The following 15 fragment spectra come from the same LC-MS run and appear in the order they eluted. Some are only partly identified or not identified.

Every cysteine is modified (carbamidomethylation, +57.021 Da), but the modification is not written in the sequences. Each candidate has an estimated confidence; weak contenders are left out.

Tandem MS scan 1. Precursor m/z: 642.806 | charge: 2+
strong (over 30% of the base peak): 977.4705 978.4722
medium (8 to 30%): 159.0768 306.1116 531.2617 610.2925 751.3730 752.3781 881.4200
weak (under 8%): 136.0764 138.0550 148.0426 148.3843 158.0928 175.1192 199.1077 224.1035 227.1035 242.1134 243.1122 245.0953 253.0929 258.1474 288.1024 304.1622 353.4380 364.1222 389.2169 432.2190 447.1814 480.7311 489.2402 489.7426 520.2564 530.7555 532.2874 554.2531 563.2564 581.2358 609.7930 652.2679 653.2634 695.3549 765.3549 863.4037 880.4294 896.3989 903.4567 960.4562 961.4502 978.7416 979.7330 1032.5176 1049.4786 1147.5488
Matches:
- HDEAQALMNQK | probable, 90%
Molecular formula: C52H85N17O19S
Measured neutral mass: 1283.597 Da
Peaks accounted for: 253.0929 is b2, 652.2679 is b6, 765.3549 is b7, 1147.5488 is y10, 389.2169 is y3, 258.1474 is y2-NH3, 896.3989 is b8, 364.1222 is b3-H2O, 520.2564 is y4, 1032.5176 is y9, 581.2358 is b5, 903.4567 is y8
Further peaks fit a co-eluting peptide: SAM[Oxidation]PEGYVQER, charge 2, m/z 641.79; its peaks: 159.0768 is b2, 175.1192 is y1, 304.1622 is y2, 306.1116 is b3, 432.2190 is y3, 751.3730 is y6, 977.4705 is y8

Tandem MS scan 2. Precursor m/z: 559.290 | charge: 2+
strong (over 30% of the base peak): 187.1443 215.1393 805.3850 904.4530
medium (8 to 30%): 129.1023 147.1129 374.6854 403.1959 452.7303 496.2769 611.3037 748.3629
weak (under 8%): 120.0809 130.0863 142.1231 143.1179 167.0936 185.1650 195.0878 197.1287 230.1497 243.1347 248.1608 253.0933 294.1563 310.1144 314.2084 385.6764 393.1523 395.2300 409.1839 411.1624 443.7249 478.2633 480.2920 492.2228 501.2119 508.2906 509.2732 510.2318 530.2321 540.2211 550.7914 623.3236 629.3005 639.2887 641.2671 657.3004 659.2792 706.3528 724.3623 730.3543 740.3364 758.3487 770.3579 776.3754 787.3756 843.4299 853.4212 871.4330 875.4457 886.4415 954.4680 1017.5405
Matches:
- EIVGDNTIEK | uncertain, 55%
Measured neutral mass: 1116.565 Da
Peaks accounted for: 215.1393 is a2, 147.1129 is y1, 129.1023 is y1-H2O, 130.0863 is y1-NH3, 776.3754 is y7, 875.4457 is y8, 294.1563 is y5-NH3++, 243.1347 is b2, 314.2084 is a3

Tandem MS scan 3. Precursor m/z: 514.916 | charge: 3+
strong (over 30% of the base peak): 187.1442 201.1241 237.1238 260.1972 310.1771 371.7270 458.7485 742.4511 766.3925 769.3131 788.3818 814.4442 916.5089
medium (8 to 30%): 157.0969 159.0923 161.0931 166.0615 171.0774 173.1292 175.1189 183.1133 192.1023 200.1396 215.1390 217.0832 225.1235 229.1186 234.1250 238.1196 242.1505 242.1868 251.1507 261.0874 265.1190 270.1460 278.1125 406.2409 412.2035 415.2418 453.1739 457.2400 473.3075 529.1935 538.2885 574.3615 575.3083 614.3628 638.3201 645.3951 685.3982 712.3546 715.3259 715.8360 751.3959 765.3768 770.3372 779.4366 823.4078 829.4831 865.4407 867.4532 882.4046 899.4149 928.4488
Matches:
- LDEEKNEDIFYK | probable, 90%
Molecular formula: C69H103N15O25
Measured neutral mass: 1541.726 Da
Peaks accounted for: 310.1771 is y2, 201.1241 is a2, 229.1186 is b2, 457.2400 is y3, 928.4488 is y7, 715.3259 is y11++

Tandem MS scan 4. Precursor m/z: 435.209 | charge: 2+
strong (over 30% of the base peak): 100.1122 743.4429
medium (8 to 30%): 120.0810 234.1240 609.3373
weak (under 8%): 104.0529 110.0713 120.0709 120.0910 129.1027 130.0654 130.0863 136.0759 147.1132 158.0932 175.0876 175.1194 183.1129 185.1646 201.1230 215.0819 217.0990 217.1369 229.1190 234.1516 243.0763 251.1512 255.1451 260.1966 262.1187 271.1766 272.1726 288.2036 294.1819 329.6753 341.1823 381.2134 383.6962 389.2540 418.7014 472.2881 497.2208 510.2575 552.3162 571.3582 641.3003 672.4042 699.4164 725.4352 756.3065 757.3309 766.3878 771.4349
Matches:
- IDMESFK | probable, 90%
Molecular formula: C38H60N8O13S
Measured neutral mass: 868.403 Da
Peaks accounted for: 120.0810 is F immonium, 129.1027 is y1-H2O, 147.1132 is y1, 641.3003 is y5, 130.0863 is y1-NH3, 104.0529 is M immonium, 201.1230 is a2, 381.2134 is y3, 510.2575 is y4, 229.1190 is b2, 294.1819 is y2

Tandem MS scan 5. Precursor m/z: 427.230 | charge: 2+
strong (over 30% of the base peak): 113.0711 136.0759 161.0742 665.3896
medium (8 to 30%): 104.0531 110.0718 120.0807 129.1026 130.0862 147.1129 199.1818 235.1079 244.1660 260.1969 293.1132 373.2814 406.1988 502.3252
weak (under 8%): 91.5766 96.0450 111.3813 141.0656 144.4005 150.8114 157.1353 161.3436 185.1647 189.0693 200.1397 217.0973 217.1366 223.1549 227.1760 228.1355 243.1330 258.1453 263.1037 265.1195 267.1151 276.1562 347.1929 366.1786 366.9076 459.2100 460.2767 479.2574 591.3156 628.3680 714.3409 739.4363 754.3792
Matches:
- GMYEIIK | secure, 98%
Molecular formula: C39H64N8O11S
Measured neutral mass: 852.445 Da
Peaks accounted for: 665.3896 is y5, 136.0759 is Y immonium, 161.0742 is a2, 147.1129 is y1, 406.1988 is internal-YEI, 260.1969 is y2, 129.1026 is y1-H2O, 130.0862 is y1-NH3, 104.0531 is M immonium, 373.2814 is y3, 502.3252 is y4, 189.0693 is b2

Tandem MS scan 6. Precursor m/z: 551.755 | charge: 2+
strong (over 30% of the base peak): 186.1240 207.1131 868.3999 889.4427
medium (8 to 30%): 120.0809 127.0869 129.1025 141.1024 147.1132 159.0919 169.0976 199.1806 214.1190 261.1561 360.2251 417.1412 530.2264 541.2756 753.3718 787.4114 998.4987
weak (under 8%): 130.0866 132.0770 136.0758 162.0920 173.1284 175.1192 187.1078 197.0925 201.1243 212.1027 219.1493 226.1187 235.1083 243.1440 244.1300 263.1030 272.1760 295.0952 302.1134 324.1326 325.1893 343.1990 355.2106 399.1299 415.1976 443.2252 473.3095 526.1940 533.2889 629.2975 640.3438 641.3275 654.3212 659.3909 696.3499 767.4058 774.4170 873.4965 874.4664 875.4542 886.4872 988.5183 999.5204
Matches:
- SFDGYMNIR | secure, 99%
Molecular formula: C48H71N13O15S
Measured neutral mass: 1101.495 Da
Peaks accounted for: 207.1131 is a2, 868.3999 is y7, 120.0809 is F immonium, 753.3718 is y6, 533.2889 is y4, 235.1083 is b2, 136.0758 is Y immonium, 175.1192 is y1, 696.3499 is y5
Further peaks fit a co-eluting peptide: LSNQPNLVFVGEHAK, charge 3, m/z 551.63; its peaks: 147.1132 is y1, 201.1243 is b2, 355.2106 is y3, 443.2252 is b4, 541.2756 is y5, 640.3438 is y6, 654.3212 is b6, 767.4058 is b7, 787.4114 is y7

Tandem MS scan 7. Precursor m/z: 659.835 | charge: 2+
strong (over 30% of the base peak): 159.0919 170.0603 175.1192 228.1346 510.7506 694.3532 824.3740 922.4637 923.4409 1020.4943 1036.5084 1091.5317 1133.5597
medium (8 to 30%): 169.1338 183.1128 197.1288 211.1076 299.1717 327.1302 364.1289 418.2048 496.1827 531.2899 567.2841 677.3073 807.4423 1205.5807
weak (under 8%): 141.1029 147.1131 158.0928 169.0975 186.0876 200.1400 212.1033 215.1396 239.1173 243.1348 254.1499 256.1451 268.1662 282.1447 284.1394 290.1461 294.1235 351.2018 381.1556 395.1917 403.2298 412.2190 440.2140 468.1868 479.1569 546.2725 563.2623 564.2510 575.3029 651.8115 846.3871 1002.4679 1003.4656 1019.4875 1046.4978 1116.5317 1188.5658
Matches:
- INAPVFNCLDR | secure, 99%
Molecular formula: C57H91N17O17S
Measured neutral mass: 1317.655 Da
Peaks accounted for: 1020.4943 is y8, 228.1346 is b2, 824.3740 is y6, 175.1192 is y1, 510.7506 is y8++, 923.4409 is y7, 1091.5317 is y9, 169.1338 is internal-PV-CO, 677.3073 is y5, 299.1717 is b3, 197.1288 is internal-PV, 1205.5807 is y10, 211.1076 is b2-NH3, 158.0928 is y1-NH3, 290.1461 is y2, 169.0975 is internal-AP, 546.2725 is y9++, 141.1029 is internal-AP-CO, 200.1400 is a2, 186.0876 is internal-NA, 563.2623 is y4, 1003.4656 is y8-NH3, 268.1662 is internal-APV, 282.1447 is b3-NH3, 403.2298 is y3
Further peaks fit a co-eluting peptide: WPNDLYLQDR, charge 2, m/z 660.32; its peaks: 284.1394 is b2, 418.2048 is y3, 531.2899 is y4, 694.3532 is y5, 807.4423 is y6, 922.4637 is y7, 1036.5084 is y8, 1133.5597 is y9

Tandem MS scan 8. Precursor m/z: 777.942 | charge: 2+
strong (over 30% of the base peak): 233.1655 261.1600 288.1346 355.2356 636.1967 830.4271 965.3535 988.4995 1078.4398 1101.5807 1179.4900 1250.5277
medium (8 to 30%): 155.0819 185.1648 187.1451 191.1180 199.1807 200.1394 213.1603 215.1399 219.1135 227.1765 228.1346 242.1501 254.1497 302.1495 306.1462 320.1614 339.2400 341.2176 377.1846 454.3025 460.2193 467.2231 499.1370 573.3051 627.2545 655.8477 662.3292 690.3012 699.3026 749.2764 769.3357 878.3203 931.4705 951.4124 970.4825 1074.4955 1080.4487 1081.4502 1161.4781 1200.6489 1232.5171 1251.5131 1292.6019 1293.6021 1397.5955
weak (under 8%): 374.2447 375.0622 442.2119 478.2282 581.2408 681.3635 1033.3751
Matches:
- IIQVLGTPTEDQLK | probable, 90%
Molecular formula: C69H119N17O23
Measured neutral mass: 1553.869 Da
Peaks accounted for: 988.4995 is y9, 355.2356 is b3, 830.4271 is y7, 1101.5807 is y10, 199.1807 is a2, 227.1765 is b2, 1200.6489 is y11, 454.3025 is b4, 341.2176 is internal-IQV, 931.4705 is y8, 655.8477 is y12-H2O++, 970.4825 is y9-H2O

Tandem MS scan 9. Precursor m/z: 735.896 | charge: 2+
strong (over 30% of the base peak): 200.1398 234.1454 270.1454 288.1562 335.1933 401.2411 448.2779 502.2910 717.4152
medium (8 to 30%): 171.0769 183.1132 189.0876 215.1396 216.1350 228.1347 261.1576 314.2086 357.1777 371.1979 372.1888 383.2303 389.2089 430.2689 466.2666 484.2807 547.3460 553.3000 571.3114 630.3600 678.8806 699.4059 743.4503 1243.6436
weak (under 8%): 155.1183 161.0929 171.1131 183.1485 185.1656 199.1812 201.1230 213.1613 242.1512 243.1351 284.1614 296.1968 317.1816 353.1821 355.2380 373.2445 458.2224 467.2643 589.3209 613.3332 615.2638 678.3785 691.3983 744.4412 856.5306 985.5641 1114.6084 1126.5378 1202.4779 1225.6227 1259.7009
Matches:
- NLEEEIIQLQNK | secure, 99%
Molecular formula: C63H107N17O23
Measured neutral mass: 1469.777 Da
Peaks accounted for: 200.1398 is a2, 502.2910 is y4, 484.2807 is y8-H2O++, 228.1347 is b2, 630.3600 is y5, 1243.6436 is y10, 743.4503 is y6, 389.2089 is y3, 357.1777 is b3, 678.8806 is y11++, 372.1888 is y3-NH3, 261.1576 is y2, 1114.6084 is y9, 985.5641 is y8, 856.5306 is y7, 615.2638 is b5, 1225.6227 is y10-H2O, 613.3332 is y5-NH3

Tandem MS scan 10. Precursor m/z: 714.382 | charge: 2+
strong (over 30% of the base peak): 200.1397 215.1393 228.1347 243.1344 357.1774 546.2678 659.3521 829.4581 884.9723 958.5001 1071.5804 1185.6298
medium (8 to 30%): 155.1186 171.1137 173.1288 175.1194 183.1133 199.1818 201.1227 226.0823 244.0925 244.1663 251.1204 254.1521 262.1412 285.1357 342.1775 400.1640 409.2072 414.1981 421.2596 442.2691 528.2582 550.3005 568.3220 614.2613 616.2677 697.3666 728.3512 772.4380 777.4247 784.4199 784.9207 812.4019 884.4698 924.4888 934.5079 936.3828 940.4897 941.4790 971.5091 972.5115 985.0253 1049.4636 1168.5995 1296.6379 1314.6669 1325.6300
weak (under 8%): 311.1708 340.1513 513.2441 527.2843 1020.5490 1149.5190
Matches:
- IENIEGIIHFDK | secure, 99%
Molecular formula: C65H102N16O20
Measured neutral mass: 1426.749 Da
Peaks accounted for: 200.1397 is internal-NI-CO, 958.5001 is y8, 357.1774 is b3, 215.1393 is a2, 243.1344 is b2, 546.2678 is y4, 829.4581 is y7, 1185.6298 is y10, 228.1347 is internal-NI, 659.3521 is y5, 1071.5804 is y9, 940.4897 is y8-H2O, 244.0925 is internal-EN, 409.2072 is y3, 262.1412 is y2, 1314.6669 is y11, 285.1357 is internal-HF, 1168.5995 is y10-NH3, 171.1137 is internal-GI, 226.0823 is internal-EN-H2O, 400.1640 is internal-HFD, 772.4380 is y6, 941.4790 is y8-NH3, 421.2596 is internal-GIIH, 528.2582 is y4-H2O, 414.1981 is internal-NIEG, 513.2441 is internal-IHFD, 340.1513 is b3-NH3

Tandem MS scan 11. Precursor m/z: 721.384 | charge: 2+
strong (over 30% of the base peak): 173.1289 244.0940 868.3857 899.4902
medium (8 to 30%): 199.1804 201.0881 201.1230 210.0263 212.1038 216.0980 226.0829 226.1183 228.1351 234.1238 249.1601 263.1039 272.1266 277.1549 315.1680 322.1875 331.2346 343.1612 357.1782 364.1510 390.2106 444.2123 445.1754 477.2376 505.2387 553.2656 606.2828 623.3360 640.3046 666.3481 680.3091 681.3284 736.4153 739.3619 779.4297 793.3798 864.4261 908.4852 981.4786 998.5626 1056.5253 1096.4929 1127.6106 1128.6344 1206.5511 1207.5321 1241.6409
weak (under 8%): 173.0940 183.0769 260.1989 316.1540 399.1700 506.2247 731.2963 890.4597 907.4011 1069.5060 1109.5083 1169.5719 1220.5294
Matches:
- SINEVYIYEAIK | secure, 99%
Molecular formula: C67H104N14O21
Measured neutral mass: 1440.753 Da
Peaks accounted for: 173.1289 is a2, 899.4902 is y7, 201.1230 is b2, 623.3360 is y5, 315.1680 is b3, 998.5626 is y8, 343.1612 is internal-NEV, 364.1510 is internal-YEA, 1241.6409 is y10, 444.2123 is b4, 331.2346 is y3, 357.1782 is internal-INE, 736.4153 is y6, 477.2376 is internal-IYEA, 1127.6106 is y9, 506.2247 is internal-NEVY, 260.1989 is y2

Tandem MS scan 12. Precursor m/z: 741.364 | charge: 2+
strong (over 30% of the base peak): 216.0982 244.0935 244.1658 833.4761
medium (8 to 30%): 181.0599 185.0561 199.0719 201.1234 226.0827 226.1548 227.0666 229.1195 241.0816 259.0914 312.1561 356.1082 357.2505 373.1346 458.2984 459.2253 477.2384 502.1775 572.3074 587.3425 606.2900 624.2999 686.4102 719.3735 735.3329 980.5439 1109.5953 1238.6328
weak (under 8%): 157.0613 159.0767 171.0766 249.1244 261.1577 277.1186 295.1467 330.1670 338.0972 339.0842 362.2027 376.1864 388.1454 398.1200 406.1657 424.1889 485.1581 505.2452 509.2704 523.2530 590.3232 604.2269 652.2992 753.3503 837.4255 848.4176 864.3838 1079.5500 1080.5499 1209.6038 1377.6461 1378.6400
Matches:
- NEEEFFVETIPK | secure, 99%
Molecular formula: C68H100N14O23
Measured neutral mass: 1480.713 Da
Peaks accounted for: 244.1658 is y2, 244.0935 is b2, 216.0982 is a2, 833.4761 is y7, 226.0827 is b2-H2O, 373.1346 is b3, 686.4102 is y6, 587.3425 is y5, 980.5439 is y8, 259.0914 is internal-EE, 1238.6328 is y10, 1109.5953 is y9, 226.1548 is y2-H2O, 201.1234 is internal-VE-CO, 502.1775 is b4, 356.1082 is b3-NH3, 241.0816 is internal-EE-H2O, 477.2384 is internal-FVET, 357.2505 is y3, 227.0666 is b2-NH3, 458.2984 is y4, 312.1561 is internal-VET-H2O, 229.1195 is internal-VE, 376.1864 is internal-FVE, 295.1467 is internal-FF, 485.1581 is b4-NH3, 424.1889 is internal-EFF, 523.2530 is internal-EFFV, 249.1244 is internal-EF-CO, 277.1186 is internal-EF, 330.1670 is internal-VET

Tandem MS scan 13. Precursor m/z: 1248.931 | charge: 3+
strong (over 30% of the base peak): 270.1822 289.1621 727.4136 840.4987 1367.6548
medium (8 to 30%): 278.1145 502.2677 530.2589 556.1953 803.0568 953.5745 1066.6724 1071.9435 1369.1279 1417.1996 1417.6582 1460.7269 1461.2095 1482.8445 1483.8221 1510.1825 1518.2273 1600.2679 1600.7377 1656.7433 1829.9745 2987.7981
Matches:
- GVLYNYDSVGSYCEATHSCVGSGSQLILPILDNR | probable, 90%
Molecular formula: C161H250N44O55S2
Measured neutral mass: 3743.771 Da
Peaks accounted for: 727.4136 is y6, 840.4987 is y7, 289.1621 is y2, 1367.6548 is y25++, 270.1822 is b3, 953.5745 is y8, 1518.2273 is y28++, 1066.6724 is y9, 1656.7433 is y30++, 1417.1996 is y26++, 1460.7269 is y27++, 278.1145 is internal-YN, 1482.8445 is y14, 530.2589 is b5-NH3

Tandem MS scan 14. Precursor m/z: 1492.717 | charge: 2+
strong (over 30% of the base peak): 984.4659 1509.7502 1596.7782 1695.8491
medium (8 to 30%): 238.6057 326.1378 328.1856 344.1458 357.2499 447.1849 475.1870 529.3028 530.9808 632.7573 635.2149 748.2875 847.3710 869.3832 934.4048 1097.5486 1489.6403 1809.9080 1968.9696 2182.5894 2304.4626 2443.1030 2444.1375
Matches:
- VVEVDPDDFCIVSPDTVIYYEGDPIK | probable, 90%
Molecular formula: C135H202N28O46S
Measured neutral mass: 2983.419 Da
Peaks accounted for: 1596.7782 is y14, 1509.7502 is y13, 1695.8491 is y15, 984.4659 is y8, 328.1856 is b3, 357.2499 is y3, 529.3028 is y5, 1968.9696 is y17, 344.1458 is internal-EVD, 1097.5486 is y9, 2443.1030 is y21, 635.2149 is internal-PDDFC, 869.3832 is b8

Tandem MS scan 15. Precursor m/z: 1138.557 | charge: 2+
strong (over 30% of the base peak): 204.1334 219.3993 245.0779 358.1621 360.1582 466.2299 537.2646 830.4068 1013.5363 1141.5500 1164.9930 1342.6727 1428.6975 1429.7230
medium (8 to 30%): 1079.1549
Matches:
- DEIFETISSLEFNTIAFDGK | probable, 90%
Molecular formula: C103H154N22O36
Measured neutral mass: 2275.099 Da
Peaks accounted for: 537.2646 is y5, 245.0779 is b2, 358.1621 is b3, 1428.6975 is y13, 1141.5500 is y10, 466.2299 is y4, 204.1334 is y2

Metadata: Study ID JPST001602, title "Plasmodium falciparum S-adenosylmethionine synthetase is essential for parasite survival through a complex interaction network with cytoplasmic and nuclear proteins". Recorded for this sample: organism: Plasmodium falciparum; strain: NF54; extract: streptavidin pull-down of biotinylated proteins; method: nanoLC-MS/MS Orbitrap Exploris 480 DDA positive mode. Proteins were cut into peptides with trypsin. MS/MS fragmentation: HCD.